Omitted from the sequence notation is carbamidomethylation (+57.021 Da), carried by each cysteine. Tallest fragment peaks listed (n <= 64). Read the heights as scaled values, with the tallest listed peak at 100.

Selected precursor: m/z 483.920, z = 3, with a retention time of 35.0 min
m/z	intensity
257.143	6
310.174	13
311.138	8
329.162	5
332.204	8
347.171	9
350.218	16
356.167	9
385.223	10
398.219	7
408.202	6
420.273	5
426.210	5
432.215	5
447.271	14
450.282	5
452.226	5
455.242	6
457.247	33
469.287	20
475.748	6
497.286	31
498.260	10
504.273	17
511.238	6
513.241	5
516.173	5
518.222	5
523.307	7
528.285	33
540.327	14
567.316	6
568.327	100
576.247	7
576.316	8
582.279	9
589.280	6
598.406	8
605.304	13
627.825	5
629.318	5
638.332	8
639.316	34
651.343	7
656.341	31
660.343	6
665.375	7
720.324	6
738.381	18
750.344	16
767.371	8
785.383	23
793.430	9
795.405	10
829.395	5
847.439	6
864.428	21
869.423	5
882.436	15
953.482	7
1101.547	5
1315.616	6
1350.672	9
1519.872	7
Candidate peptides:
#1 VLHFAPEQAFYK (0.99)
Mods: none
Calculated monoisotopic mass: 1448.7452 Da
Intensity explained: 55%
Bond coverage: 9 of 11
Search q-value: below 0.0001
Neutral mass: 1448.738 Da
Peak identities: {"b5+": 568.327, "y5-NH3+": 639.316, "y3+": 457.247, "y4+": 528.285, "b4+": 497.286, "y5+": 656.341, "y6+": 785.383, "y7-H2O+": 864.428, "b3+": 350.218, "y7+": 882.436, "a5+": 540.327, "y2+": 310.174, "y11+": 1350.672, "int. QAF": 347.171, "b3-H2O+": 332.204, "y6-H2O+": 767.371, "int. FY": 311.138, "int. LHF": 398.219, "y8+": 953.482, "b6+": 665.375}

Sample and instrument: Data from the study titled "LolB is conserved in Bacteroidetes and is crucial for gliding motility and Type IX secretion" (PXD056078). The sample was prepared from Flavobacterium johnsoniae. Enzyme: trypsin. The data come from timsTOF Pro.